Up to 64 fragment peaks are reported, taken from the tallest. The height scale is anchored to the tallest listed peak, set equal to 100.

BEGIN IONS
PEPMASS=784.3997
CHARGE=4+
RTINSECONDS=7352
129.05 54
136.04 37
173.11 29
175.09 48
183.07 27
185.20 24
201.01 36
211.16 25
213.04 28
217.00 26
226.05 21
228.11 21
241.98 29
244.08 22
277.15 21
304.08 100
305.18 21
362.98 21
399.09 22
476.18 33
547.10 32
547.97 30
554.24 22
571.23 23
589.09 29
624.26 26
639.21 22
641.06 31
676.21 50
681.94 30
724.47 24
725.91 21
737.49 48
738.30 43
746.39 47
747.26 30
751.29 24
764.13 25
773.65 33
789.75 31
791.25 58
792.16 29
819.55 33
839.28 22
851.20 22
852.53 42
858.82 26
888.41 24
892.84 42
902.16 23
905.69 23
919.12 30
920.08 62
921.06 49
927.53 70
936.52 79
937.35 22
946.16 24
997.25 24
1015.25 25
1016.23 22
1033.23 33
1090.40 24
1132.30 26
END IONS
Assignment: SILQM[Oxidation]SLDHHIVTPLTSLVIEN[Deamidated]EAGDER
Chance of being right: 98%
Mods: oxidation on M5 and deamidation on N22
Precursor error: +3.0 ppm
Bonds covered: 12 of 27
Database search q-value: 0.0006
Protein match: Inter-alpha-trypsin inhibitor heavy chain H2 (ITIH2, P19823)
Organism: Homo sapiens
Precursor neutral mass: 3133.570 Da
Residues the ladder does not order: S1-I2, L3-M5, S6-T13, L15-T16, S17-L18, I20-E21, N22-E23, G25-D26
Fragment ions: 175.09: y1+, 304.08: y2+, 476.18: y4+, 547.10: y5+, 791.25: y7+, 1033.23: y9+, 1132.30: y10+, 773.65: y14++, 201.01: b2+, 589.09: b5+, 746.39: b13++, 902.16: b16++, 183.07: b2-H2O+, 571.23: b5-H2O+, 936.52: b17-H2O++, 173.11: a2+, 676.21: y6+ or b6+, 792.16: y7+ M+1

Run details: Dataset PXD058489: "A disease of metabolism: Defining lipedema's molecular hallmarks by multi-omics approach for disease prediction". The sample analysed here came from Homo sapiens. Sample details: run type: fraction series; material: subcutaneous adipose tissue; fraction: gel slice 1. The protein sample was treated with trypsin for digestion. Acquisition instrument: Orbitrap Fusion Lumos. Fragment m/z values are accurate only to about 0.5.